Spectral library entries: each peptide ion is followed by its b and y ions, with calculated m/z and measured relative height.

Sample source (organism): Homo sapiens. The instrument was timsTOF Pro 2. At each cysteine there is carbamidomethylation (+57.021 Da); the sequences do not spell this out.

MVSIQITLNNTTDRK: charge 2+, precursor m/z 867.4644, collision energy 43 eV
231.116	44	b2
559.291	34	b5
672.375	74	b6
734.379	70	y6
848.422	63	y7
961.506	27	y8
1062.554	61	y9
1175.638	41	y10
1303.696	100	y11

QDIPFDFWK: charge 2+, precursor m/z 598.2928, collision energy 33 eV
244.093	56	b2
357.177	57	b3
595.287	79	y4
742.356	59	y5
839.409	100	y6
1067.520	49	y8

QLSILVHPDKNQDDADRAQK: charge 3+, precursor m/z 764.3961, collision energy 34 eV
275.171	6	y2
329.182	45	b3
402.204	63	y7++
442.266	52	b4
502.310	39	y4
555.350	37	b5
644.816	43	y11++
654.419	15	b6
687.380	64	b12++
688.374	38	y6
744.894	49	b13++
750.856	45	y13++
791.477	12	b7
803.401	22	y7
819.385	100	y14++
868.919	35	y15++
925.461	48	y16++
982.003	42	y17++
1025.519	78	y18++

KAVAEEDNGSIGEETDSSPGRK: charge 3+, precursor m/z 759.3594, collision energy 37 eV
457.288	99	y4
581.770	44	y11++
628.330	38	b6
631.352	75	y6
638.312	100	y12++
650.804	41	b13++
681.828	68	y13++
743.357	65	b7
746.379	52	y7
765.850	66	b15++
847.427	52	y8
889.395	61	y17++
914.421	26	b9
953.917	48	y18++
976.469	48	y9
987.432	18	b20++
989.435	36	y19++
1001.453	32	b10
1038.969	63	y20++
1065.483	37	b21++
1074.488	36	y21++
1114.537	49	b11
1162.533	39	y11
1171.559	22	b12
1300.602	64	b13
1419.671	22	y14

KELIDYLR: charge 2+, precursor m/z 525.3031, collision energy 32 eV
566.293	90	y4
679.377	63	y5
762.403	100	b6
792.461	67	y6
921.504	97	y7

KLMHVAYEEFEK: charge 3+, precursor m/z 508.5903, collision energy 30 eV
276.155	96	y2
340.699	57	b6++
422.231	49	b7++
423.224	29	y3
486.752	49	b8++
510.286	67	b4
551.273	60	b9++
552.266	39	y4
576.272	53	y9++
609.354	37	b5
680.391	55	b6
681.309	44	y5
698.334	70	y11++
843.455	39	b7
844.372	78	y6
915.409	100	y7
1014.478	38	y8
1101.540	6	b9